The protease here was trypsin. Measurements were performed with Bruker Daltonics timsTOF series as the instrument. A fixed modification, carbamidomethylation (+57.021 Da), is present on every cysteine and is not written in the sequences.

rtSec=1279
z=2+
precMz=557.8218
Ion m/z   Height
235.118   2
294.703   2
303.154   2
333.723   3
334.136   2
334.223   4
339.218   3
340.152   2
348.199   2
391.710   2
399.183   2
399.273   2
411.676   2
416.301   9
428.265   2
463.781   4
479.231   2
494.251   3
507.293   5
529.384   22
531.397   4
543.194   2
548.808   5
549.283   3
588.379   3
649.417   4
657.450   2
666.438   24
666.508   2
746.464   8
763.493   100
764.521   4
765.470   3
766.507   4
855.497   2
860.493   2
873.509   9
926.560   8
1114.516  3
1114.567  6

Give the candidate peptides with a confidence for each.
#1 TSYPHLLKR (firm)

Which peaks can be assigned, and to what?
416.30: y3, 529.38: y4, 666.44: y5, 333.72: y5^2, 763.49: y6, 926.56: y7, 463.78: y7^2, 507.29: y8^2, 399.27: y3-17, 649.42: y5-17, 746.46: y6-17, 334.14: b3-18, 548.81: precursor-18^2, 235.12: internal PH, 348.20: internal PHL